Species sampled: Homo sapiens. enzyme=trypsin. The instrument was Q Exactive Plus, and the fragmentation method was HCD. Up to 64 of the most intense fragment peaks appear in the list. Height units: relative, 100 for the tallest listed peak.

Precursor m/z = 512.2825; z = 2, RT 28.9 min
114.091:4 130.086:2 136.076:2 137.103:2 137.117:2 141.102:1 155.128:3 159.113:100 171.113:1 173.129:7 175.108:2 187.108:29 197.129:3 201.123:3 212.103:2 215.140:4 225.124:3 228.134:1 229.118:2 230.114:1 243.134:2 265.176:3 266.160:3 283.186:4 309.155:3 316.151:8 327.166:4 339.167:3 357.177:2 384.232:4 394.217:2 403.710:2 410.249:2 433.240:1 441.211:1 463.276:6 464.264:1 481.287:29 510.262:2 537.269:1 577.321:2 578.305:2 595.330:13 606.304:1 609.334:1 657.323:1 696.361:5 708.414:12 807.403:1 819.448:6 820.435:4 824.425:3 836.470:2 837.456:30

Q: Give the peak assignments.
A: [(155.128, "y1 +K(+8.01)"), (283.186, "y2 +Q"), (384.232, "y3 +T"), (481.287, "y4 +P"), (595.330, "y5 +N"), (708.414, "y6 +L"), (837.456, "y7 +E"), (187.108, "b2 +SV"), (316.151, "b3 +E"), (137.117, "y1-H2O"), (265.176, "y2-H2O"), (266.160, "y2-NH3"), (463.276, "y4-H2O"), (464.264, "y4-NH3"), (577.321, "y5-H2O"), (578.305, "y5-NH3"), (819.448, "y7-H2O"), (820.435, "y7-NH3"), (159.113, "a2"), (201.123, "int(VE-CO)"), (212.103, "int(NP)"), (215.140, "int(EL-CO)"), (225.124, "int(EL-H2O)"), (228.134, "int(LN)"), (229.118, "int(VE)"), (230.114, "int(TQ)"), (243.134, "int(EL)"), (309.155, "int(PTQ-H2O)"), (327.166, "int(PTQ)"), (339.167, "int(ELN-H2O)"), (357.177, "int(ELN)"), (441.211, "int(NPTQ)")]

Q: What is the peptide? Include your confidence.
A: SVELNPTQK(+8.01)
Match confidence: 99%
Other candidates: nothing close

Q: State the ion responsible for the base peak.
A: The ion at m/z 159.113 is a2, corresponding to the first 2 residues (SV), charge 1+, minus CO.

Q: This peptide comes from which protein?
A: RanBP2-like and GRIP domain-containing protein 3 (RGPD3, A6NKT7), residues 86 to 94 (shared; other genes: 4).